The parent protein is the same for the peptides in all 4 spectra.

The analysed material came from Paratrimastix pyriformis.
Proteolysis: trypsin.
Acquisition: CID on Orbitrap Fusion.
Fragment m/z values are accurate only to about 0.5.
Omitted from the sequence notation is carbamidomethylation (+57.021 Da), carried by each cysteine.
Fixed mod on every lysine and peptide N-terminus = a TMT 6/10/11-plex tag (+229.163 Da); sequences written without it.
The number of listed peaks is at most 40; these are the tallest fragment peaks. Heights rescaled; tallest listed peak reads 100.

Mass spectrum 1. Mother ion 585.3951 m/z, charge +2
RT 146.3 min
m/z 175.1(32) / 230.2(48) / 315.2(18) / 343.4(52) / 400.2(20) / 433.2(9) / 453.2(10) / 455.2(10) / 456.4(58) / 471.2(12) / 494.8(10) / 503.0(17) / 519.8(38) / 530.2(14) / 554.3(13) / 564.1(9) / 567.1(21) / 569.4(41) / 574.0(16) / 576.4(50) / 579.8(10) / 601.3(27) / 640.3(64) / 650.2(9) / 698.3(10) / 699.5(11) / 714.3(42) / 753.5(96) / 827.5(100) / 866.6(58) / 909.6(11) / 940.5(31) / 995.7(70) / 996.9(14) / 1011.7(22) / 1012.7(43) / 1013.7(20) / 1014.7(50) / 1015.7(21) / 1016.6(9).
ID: LLLAILER
Estimated probability: 99%
Identified fragments: 827.5 -> y7, 753.5 -> b5, 995.7 -> b7, 640.3 -> b4, 866.6 -> b6, 456.4 -> b2, 343.4 -> b1, 576.4 -> parent-H2O++, 714.3 -> y6, 569.4 -> b3, 175.1 -> y1, 601.3 -> y5, 400.2 -> y3-NH3, 315.2 -> a1, 530.2 -> y4

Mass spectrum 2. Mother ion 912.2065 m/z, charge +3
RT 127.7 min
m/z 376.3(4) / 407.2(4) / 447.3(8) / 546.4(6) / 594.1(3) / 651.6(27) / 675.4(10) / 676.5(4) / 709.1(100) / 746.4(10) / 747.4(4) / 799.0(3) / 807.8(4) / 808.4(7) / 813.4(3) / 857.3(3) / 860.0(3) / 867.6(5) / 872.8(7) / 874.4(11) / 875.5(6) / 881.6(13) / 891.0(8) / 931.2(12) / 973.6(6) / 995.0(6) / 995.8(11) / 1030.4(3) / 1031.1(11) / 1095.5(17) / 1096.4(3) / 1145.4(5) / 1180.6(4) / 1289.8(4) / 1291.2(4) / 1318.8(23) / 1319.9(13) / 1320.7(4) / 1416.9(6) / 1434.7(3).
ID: LLKPYLDDPTFVQAEVAK
Estimated probability: 99%
Identified fragments: 709.1 -> b8++, 651.6 -> b7++, 1318.8 -> y10, 1095.5 -> b15++, 1319.9 -> y10 M+1, 881.6 -> b11++, 931.2 -> b12++, 874.4 -> y6, 746.4 -> y5, 675.4 -> y4, 447.3 -> y2, 995.0 -> b13++, 546.4 -> y3, 875.5 -> y6 M+1, 973.6 -> y7, 1416.9 -> b8, 747.4 -> y5 M+1, 376.3 -> y1, 676.5 -> y4 M+1, 407.2 -> b3++, 799.0 -> b10-H2O++, 594.1 -> b6++

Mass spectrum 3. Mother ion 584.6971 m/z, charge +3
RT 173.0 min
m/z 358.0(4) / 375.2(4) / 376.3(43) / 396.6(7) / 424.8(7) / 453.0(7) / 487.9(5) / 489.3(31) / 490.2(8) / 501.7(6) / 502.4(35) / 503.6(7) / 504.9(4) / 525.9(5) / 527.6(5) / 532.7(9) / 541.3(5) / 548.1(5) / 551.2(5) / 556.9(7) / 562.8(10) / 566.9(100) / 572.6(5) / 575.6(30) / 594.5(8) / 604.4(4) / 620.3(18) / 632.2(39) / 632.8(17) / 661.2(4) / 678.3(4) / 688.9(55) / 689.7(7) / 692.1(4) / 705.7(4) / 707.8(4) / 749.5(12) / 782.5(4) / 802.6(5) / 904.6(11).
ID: VFTTLLVEMIK
Estimated probability: 99%
Identified fragments: 566.9 -> b8++, 688.9 -> b10++, 376.3 -> y1, 632.2 -> b9++, 502.4 -> b7++, 489.3 -> y2, 620.3 -> y3, 749.5 -> y4, 904.6 -> b6, 490.2 -> y2 M+1, 424.8 -> y5++, 453.0 -> b6++, 678.3 -> b4

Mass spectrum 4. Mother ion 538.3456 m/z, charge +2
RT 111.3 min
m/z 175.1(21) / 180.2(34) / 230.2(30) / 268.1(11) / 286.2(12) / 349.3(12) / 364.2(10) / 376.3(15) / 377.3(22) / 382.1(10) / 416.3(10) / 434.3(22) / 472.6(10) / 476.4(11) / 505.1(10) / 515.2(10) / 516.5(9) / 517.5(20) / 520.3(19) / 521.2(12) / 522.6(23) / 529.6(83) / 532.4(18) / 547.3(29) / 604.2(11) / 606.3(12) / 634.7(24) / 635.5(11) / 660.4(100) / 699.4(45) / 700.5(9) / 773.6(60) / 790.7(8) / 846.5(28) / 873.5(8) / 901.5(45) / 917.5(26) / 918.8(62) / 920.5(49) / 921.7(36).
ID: FGLLLQR
Estimated probability: 99%
Identified fragments: 660.4 -> b4, 773.6 -> b5, 699.4 -> y6, 901.5 -> b6, 547.3 -> b3, 434.3 -> b2, 377.3 -> b1, 175.1 -> y1, 286.2 -> y2-NH3, 349.3 -> a1, 416.3 -> y3 or b2-H2O, 700.5 -> y6 M+1

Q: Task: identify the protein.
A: Dynein heavy chain 6 (PAPYR_5075, A0ABQ8UIG7).